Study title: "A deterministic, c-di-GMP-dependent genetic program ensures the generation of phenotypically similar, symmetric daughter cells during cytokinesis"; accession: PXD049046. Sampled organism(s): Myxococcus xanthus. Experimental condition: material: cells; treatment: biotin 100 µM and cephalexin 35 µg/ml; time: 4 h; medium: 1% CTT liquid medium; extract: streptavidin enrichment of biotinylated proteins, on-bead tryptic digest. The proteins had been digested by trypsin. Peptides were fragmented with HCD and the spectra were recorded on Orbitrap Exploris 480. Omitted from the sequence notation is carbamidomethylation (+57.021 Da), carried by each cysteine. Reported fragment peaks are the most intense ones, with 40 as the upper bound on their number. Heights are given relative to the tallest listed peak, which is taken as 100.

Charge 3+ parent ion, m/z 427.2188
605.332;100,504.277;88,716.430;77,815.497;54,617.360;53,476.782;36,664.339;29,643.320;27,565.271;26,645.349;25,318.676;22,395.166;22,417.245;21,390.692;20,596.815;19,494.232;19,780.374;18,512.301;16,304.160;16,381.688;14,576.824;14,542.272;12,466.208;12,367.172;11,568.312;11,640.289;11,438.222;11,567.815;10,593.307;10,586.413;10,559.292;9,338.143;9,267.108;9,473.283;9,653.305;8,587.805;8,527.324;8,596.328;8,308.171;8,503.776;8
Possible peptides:
1. SGELLHTGFYR (confident, 99%)
PTMs: none
Elemental formula: C58H86N16O17
Error: -0.9 ppm
Matched intensity: 15%
Bonds covered: 5 of 10
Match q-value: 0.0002
Observed mass: 1278.635 Da
Order not fixed by the main ion series: G2-E3, G8-R11
Matched peaks: 381.688 y6-H2O++ | 390.692 y6++ | 503.776 y8++ | 542.272 y4+ | 559.292 y9-H2O++ | 587.805 y10-H2O++ | 596.815 y10++ | 643.320 y5+ | 780.374 y6+
Probably mixed in: AGEAHVVLSLER, 3+, precursor 427.57. Ions: 304.160 y2+ | 417.245 y3+ | 504.277 y4+ | 565.271 b6+ | 617.360 y5+ | 664.339 b7+ | 716.430 y6+ | 815.497 y7+